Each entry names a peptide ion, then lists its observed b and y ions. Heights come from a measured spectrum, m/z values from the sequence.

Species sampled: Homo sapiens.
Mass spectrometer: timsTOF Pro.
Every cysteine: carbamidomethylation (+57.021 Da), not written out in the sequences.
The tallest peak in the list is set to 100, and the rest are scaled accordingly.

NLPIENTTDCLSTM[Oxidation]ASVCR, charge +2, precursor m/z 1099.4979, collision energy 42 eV
	[335.150,78.9] (y2)
	[434.218,100.0] (y3)
	[438.271,46.1] (b4)
	[521.250,50.8] (y4)
	[567.314,69.5] (b5)
	[592.287,56.2] (y5)
	[739.323,78.9] (y6)
	[782.404,59.4] (b7)
	[840.370,37.5] (y7)
	[883.452,37.5] (b8)
	[927.402,28.1] (y8)
	[998.479,68.0] (b9)
	[1040.486,34.4] (y9)
	[1158.510,17.2] (b10)

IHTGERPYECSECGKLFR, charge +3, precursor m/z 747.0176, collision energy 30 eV
	[396.212,64.5] (b7 2+)
	[643.287,83.1] (y10 2+)
	[780.419,80.7] (y6)
	[791.416,90.3] (b7)
	[902.891,29.8] (b15 2+)
	[909.461,100.0] (y7)
	[944.427,56.4] (y15 2+)
	[1063.481,77.4] (y17 2+)

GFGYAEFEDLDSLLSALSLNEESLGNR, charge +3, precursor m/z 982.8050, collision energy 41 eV
	[346.183,49.1] (y3)
	[459.267,45.6] (y4)
	[546.299,89.5] (y5)
	[625.262,61.4] (b6)
	[675.342,49.1] (y6)
	[695.352,100.0] (y13 2+)
	[772.330,44.8] (b7)
	[804.385,62.3] (y7)
	[918.428,51.8] (y8)
	[1031.512,51.8] (y9)
	[1118.544,89.5] (y10)
	[1231.628,31.6] (y11)